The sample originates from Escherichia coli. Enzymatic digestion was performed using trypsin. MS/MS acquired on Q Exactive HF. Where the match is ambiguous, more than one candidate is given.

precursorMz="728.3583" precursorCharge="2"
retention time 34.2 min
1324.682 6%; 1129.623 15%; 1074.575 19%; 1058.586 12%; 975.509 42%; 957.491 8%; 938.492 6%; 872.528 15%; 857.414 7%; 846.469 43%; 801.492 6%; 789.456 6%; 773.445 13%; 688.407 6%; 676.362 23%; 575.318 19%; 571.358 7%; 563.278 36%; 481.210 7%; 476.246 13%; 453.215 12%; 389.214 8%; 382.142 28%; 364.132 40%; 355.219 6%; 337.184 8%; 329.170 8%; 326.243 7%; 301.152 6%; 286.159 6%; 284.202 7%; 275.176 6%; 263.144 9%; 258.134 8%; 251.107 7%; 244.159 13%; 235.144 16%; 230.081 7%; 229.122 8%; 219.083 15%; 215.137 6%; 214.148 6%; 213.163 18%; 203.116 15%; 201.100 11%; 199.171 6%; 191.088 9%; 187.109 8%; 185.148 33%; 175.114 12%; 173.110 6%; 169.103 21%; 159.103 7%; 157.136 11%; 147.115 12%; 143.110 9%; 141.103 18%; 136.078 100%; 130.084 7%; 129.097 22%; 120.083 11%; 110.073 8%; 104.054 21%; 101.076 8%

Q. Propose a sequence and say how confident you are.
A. MSYVEGLLSSNQK (0.99)

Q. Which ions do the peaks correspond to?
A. imm. M at 104.05; y1-NH3 at 130.08; imm. Y at 136.08; y1 at 147.12; a2 at 191.09; b2 at 219.08; y2 at 275.18; b3-H2O at 364.13; b3 at 382.14; y3 at 389.21; a4 at 453.22; y4 at 476.25; b4 at 481.21; y5 at 563.28; y6 at 676.36; y7 at 789.46; y8 at 846.47; y9-H2O at 957.49; y9 at 975.51; y10 at 1074.58; y12 at 1324.68

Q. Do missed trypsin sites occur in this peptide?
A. Zero missed sites.

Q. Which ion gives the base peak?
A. m/z 136.078 is identified as imm. Y, representing the immonium ion of tyrosine.

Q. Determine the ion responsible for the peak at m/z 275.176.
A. At m/z 275.176 the ion is y2, which denotes the last 2 residues (QK), charge 1+.